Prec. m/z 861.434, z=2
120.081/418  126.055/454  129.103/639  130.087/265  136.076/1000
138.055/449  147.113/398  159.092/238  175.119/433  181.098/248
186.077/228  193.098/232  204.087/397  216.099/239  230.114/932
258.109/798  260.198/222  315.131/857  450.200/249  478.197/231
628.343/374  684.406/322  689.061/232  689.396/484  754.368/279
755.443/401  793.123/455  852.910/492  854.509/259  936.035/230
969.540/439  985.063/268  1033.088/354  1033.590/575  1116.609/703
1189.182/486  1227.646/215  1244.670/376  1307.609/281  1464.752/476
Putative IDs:
- [+57.0215]-AEGYQFDVAHTSVLK: medium
Ions assigned:
120.081/418(Imm-F)  126.055/454(n/a)  129.103/639(y1-H2O)  130.087/265(y1-NH3)  136.076/1000(Imm-Y)
138.055/449(n/a)  147.113/398(y1)  159.092/238(n/a)  175.119/433(n/a)  181.098/248(n/a)
186.077/228(n/a)  193.098/232(n/a)  204.087/397(n/a)  216.099/239(n/a)  230.114/932(a2)
258.109/798(b2)  260.198/222(y2)  315.131/857(b3)  450.200/249(a4)  478.197/231(b4)
628.343/374(n/a)  684.406/322(y6)  689.061/232(n/a)  689.396/484(n/a)  754.368/279(n/a)
755.443/401(y7)  793.123/455(n/a)  852.910/492(precursor-NH3++)  854.509/259(y8)  936.035/230(n/a)
969.540/439(y9)  985.063/268(n/a)  1033.088/354(n/a)  1033.590/575(n/a)  1116.609/703(y10)
1189.182/486(n/a)  1227.646/215(y11-NH3)  1244.670/376(y11)  1307.609/281(n/a)  1464.752/476(y13)

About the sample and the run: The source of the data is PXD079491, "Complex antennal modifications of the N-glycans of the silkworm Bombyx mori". Sampled organism(s): Bombyx mori. Recorded for this sample: extract: HILIC glycopeptide enrichment, trypsin in-solution digest. Cleaved with trypsin. Instrument: Q Exactive HF; fragmentation: HCD.